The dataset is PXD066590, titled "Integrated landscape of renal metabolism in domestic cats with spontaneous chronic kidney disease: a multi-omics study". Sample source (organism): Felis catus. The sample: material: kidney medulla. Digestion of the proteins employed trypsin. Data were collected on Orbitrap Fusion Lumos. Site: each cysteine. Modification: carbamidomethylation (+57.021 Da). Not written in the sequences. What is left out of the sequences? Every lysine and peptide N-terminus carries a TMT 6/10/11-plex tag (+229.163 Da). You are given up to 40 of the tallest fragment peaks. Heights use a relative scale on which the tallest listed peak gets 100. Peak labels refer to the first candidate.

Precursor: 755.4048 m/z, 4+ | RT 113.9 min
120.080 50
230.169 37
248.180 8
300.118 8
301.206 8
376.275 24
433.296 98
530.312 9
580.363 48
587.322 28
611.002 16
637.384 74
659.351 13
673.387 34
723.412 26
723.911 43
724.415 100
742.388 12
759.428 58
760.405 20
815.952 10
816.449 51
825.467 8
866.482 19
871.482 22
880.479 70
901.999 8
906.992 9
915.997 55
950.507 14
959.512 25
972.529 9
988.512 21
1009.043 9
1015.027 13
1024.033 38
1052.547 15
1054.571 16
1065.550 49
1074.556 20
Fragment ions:
376.275 y1+ +K
433.296 y2+ +G
580.363 y3+ +F
637.384 y4+ +G
724.415 y5+ +S
871.482 y6+ +F
972.529 y7+ +T
301.206 b1+ +A
530.312 b3+ +TQ
659.351 b4+ +E
760.405 b5+ +T
988.512 b7+ +ID
673.387 b8++ +K
723.911 b9++ +T
759.428 b10++ +A
816.449 b11++ +N
880.479 b12++ +Q
915.997 b13++ +A
959.512 b14++ +S
1024.033 b15++ +E
1074.556 b16++ +T
742.388 b5-H2O+
906.992 b13-H2O++
950.507 b14-H2O++
1015.027 b15-H2O++
1065.550 b16-H2O++
120.080 immonium F
230.169 whole tag
Candidate peptides:
* ATQETIDKTANQASETFSGFGK: 0.99
Molecular formula: C123[13C]12H215N30[15N]3O44; Calculated mass: 3017.5914 Da; Precursor mass error: -0.4 ppm; Protein match: Adipogenesis regulatory factor (ADIRF, A0ABI7WPW1); Protein positions: 49-70; Neutral mass: 3017.590 Da; Stretches of unproven order: T2-Q3, I6-D7